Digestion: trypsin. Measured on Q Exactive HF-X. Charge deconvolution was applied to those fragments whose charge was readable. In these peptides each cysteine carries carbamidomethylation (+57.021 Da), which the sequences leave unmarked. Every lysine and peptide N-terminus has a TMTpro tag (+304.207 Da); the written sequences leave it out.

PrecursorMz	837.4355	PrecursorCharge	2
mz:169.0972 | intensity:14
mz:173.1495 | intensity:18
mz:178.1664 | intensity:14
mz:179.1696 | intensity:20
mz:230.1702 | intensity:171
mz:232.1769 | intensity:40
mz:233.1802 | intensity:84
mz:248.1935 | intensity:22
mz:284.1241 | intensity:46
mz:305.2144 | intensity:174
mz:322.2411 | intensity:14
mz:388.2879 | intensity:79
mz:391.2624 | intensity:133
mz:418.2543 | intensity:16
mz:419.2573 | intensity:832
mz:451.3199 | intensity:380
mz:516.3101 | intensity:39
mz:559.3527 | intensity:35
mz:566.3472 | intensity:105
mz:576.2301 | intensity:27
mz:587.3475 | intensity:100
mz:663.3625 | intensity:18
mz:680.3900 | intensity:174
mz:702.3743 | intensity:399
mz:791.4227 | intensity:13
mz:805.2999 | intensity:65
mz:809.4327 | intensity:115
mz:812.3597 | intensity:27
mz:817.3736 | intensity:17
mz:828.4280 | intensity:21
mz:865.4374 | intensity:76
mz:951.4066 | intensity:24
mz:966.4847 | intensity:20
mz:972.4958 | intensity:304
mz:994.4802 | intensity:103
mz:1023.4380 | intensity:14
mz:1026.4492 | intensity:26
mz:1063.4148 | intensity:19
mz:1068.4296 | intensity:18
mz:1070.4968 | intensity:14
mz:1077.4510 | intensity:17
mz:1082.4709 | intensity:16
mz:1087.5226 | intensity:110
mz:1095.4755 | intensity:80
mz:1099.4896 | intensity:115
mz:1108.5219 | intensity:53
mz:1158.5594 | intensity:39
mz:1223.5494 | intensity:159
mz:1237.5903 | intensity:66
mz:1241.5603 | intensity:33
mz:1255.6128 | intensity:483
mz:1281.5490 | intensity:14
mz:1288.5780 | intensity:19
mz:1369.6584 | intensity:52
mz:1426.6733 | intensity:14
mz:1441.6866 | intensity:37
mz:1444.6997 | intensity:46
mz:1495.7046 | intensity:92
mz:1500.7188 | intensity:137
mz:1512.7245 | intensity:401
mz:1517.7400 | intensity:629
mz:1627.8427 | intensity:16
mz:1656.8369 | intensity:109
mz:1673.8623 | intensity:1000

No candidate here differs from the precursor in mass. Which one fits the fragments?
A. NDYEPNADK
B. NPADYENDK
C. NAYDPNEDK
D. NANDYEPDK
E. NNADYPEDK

NPADYENDK, candidate B.

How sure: 99%
Fragment ions:
169.0972 → int PA
284.1241 → int PAD
305.2144 → cleaved tag
391.2624 → a1
419.2573 → b1
451.3199 → y1
516.3101 → b2
559.3527 → a3
566.3472 → y2
576.2301 → int PADYE
587.3475 → b3
663.3625 → y3-NH3
680.3900 → y3
702.3743 → b4
791.4227 → y4-H2O
809.4327 → y4
828.4280 → parent-H2O^2
865.4374 → b5
966.4847 → a6
972.4958 → y5
994.4802 → b6
1070.4968 → y6-NH3
1087.5226 → y6
1108.5219 → b7
1158.5594 → y7
1223.5494 → b8
1255.6128 → y8
1673.8623 → parent